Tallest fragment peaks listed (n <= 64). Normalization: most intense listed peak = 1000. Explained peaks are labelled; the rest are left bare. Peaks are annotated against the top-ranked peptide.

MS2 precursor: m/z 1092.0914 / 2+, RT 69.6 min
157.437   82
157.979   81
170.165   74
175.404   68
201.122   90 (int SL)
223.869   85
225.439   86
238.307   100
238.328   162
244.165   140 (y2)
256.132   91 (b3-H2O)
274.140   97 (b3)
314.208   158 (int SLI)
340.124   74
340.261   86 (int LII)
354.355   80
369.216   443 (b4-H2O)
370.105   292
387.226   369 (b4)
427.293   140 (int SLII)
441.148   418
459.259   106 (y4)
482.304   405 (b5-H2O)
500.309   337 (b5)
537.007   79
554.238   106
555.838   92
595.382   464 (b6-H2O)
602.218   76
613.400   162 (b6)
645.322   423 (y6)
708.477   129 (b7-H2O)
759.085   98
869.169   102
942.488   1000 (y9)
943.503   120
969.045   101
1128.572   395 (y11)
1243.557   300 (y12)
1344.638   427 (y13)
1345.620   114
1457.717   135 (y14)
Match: SVSLIILLTDGEPTVGETNPK
Chance of being right: 0.99
Lower-ranked matches: none in contention
Mods: none; Calculated mass: 2182.1733 Da; Matched intensity: 70%; Bond coverage: 12 of 20; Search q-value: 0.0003; Order taken from the database: S1-S3, G11-E12, P13-V15, G16-E17, T18-N19, P20-K21

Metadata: Sample from Rattus norvegicus. The sample: treatment: vehicle (DMSO); dose: 0 µM (1% DMSO); time: 24 h. Protein digestion was performed with trypsin. The data come from Q Exactive.